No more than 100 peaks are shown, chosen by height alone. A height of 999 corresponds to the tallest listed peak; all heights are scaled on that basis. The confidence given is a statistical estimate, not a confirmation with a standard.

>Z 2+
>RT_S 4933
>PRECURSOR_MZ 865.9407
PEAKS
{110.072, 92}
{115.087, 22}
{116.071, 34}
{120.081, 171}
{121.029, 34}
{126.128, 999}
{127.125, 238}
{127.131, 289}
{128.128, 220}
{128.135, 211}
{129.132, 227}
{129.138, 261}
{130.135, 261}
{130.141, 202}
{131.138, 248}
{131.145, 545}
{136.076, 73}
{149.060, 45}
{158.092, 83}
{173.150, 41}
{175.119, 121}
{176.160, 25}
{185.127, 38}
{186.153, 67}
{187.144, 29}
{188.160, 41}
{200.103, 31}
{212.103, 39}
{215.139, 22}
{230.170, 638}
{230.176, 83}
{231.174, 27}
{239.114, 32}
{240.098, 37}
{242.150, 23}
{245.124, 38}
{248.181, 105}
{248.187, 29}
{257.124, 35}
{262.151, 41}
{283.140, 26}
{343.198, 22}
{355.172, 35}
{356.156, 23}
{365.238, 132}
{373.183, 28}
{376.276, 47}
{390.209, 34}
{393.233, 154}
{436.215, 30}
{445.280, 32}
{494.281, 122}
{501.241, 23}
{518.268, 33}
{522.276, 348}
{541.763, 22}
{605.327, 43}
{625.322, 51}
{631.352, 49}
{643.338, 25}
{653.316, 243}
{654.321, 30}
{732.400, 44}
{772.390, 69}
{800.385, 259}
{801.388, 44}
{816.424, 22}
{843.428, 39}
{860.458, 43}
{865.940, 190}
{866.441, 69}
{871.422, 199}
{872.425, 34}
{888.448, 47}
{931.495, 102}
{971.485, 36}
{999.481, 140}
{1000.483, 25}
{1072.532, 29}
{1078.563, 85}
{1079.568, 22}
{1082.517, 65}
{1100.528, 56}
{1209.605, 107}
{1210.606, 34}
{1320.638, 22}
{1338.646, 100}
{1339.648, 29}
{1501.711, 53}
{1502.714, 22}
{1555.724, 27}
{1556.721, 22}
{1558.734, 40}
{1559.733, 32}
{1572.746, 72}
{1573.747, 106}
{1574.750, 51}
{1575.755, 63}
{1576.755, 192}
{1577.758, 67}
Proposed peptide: [TMT6plex]-YEMFAQTLQQSR, high, 99%
Modified residues: a TMT 6/10/11-plex tag on the N-terminus
Matched intensity: 81%
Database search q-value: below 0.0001
Observed mass: 1729.867 Da
Order not shown by the fragments: none
Ions assigned: 120.08 immonium F, 126.13 reporter ion, 127.13 reporter ion, 127.13 reporter ion, 128.13 reporter ion, 128.14 reporter ion, 129.13 reporter ion, 129.14 reporter ion, 130.14 reporter ion, 130.14 reporter ion, 131.14 reporter ion, 131.15 reporter ion, 136.08 immonium Y, 158.09 y1-NH3, 175.12 y1, 187.14 int. TL-CO, 200.10 int. AQ, 215.14 int. TL, 230.17 whole tag, 231.17 whole tag isotope, 242.15 int. LQ, 245.12 y2-NH3, 257.12 int. QQ, 262.15 y2, 343.20 int. QTL, 365.24 a1, 373.18 y3-NH3, 390.21 y3, 393.23 b1, 494.28 a2, 501.24 y4-NH3, 518.27 y4, 522.28 b2, 625.32 a3, 631.35 y5, 653.32 b3, 654.32 b3 isotope, 732.40 y6, 772.39 a4, 800.39 b4, 801.39 b4 isotope, 843.43 y7-NH3, 860.46 y7, 865.94 prec^2, 866.44 prec^2 isotope, 871.42 b5, 872.43 b5 isotope, 931.50 y8, 971.49 a6, 999.48 b6, 1000.48 b6 isotope, 1072.53 a7, 1078.56 y9, 1079.57 y9 isotope, 1082.52 b7-H2O, 1100.53 b7, 1209.61 y10, 1210.61 y10 isotope, 1320.64 y11-H2O, 1338.65 y11, 1339.65 y11 isotope

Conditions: The sample under study is from Homo sapiens. The sample: run type: fraction series; material: cells; fraction: 6. Proteolytic enzyme: trypsin. Setup: Q Exactive HF, HCD.